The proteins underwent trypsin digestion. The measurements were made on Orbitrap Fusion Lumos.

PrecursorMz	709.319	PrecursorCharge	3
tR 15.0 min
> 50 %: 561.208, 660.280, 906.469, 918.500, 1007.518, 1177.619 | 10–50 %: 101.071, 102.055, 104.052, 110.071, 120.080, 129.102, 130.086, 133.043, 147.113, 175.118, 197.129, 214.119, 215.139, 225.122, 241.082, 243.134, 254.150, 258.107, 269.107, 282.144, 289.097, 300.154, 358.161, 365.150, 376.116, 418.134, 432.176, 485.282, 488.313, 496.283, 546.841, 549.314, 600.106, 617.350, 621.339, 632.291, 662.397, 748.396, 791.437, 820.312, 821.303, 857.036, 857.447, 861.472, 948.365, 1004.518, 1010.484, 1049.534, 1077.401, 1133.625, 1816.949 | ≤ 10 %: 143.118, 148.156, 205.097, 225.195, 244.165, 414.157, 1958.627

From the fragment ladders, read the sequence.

The precursor m/z of 709.319 at charge 3+ translates to a neutral mass of 2124.935 Da.

From a start of water plus a proton (19.018), the y ions read from the C-terminal end:
y1 147.113: +128.095 = K
y(n) 488.313: +341.200 = a stretch that the mass alone does not identify
y(n) 617.350: +129.037 = E
y(n) 748.396: +131.046 = M
y(n) 861.472: +113.076 = L/I
y(n) 918.500: +57.028 = G
y(n) 1049.534: +131.034 = M
From the last y ion to the whole peptide (MH+): 1076.41 = a stretch that the mass alone does not identify

b ladder as read from the N-terminus, with a proton (1.007) as the base:
b2 269.107: +268.100 = a gap that may be H + M (this step gives no order)
b3 432.176: +163.069 = Y
b4 561.208: +129.032 = E
b5 660.280: +99.072 = V
b6 820.312: +160.032 = C(+57.02)
b7 948.365: +128.053 = Q
b8 1077.401: +129.036 = E

From these steps alone: <268.100>YEVC[Carbamidomethyl]QEMGLME<341.200>K. L is written for L/I.

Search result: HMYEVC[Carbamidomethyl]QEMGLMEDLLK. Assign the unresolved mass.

The gap of 268.100 is HM, calculated 268.099.
The gap of 341.200 is DLL, calculated 341.195.
Peptide mass: 2124.935 Da (calculated).

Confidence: very high
Annotated peaks:
660.28 b5
918.50 y8
561.21 b4
133.04 immonium C(cam)
748.40 y6
1049.53 y9
110.07 immonium H
820.31 b6
269.11 b2
104.05 immonium M
1077.40 b8
376.12 int MED
948.37 b7
617.35 y5
101.07 immonium Q
129.10 y1-H2O
147.11 y1
130.09 y1-NH3
488.31 y4
432.18 b3
861.47 y7
358.16 int EDL
102.06 immonium E
414.16 b3-H2O